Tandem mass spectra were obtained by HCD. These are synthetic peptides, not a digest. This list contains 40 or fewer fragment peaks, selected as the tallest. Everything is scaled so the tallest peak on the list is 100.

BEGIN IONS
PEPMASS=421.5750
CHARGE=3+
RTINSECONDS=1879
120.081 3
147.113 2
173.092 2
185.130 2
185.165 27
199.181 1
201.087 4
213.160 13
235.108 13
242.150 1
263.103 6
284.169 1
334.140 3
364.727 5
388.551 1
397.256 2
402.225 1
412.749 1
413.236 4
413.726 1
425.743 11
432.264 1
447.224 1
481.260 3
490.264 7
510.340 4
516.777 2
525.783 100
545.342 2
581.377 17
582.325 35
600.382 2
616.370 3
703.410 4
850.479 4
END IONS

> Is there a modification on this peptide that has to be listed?
Modifications to report: none.

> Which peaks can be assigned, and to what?
- imm(F), 120.081
- y1, 147.113
- internal AE-CO, 173.092
- internal LA, 185.130
- a2, 185.165
- internal AE, 201.087
- b2, 213.160
- internal FS, 235.108
- y10(3+), 388.551
- b4, 413.236
- y7(2+), 425.743
- y8-H2O(2+), 481.260
- y8(2+), 490.264
- y9-H2O(2+), 516.777
- y9(2+), 525.783
- y4, 545.342
- y10(2+), 582.325
- y6, 703.410
- y7, 850.479

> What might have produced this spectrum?
1) VLAEFSAIREK 99%